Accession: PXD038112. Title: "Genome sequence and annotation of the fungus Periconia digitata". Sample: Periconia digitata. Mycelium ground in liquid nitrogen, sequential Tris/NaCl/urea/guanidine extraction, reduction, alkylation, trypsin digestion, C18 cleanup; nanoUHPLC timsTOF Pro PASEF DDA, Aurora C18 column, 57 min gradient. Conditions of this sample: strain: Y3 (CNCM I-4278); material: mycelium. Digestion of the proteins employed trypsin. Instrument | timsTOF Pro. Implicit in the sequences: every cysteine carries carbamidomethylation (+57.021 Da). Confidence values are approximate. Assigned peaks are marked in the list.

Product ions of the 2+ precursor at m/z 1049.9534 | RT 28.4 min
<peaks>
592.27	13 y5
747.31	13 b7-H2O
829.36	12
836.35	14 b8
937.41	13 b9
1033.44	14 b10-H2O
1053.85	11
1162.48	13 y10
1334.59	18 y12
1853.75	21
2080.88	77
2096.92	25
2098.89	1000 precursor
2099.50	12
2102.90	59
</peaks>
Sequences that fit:
1. VFADNSMATNPEETWSDGK | uncertain, 60%
Neutral mass: 2097.892 Da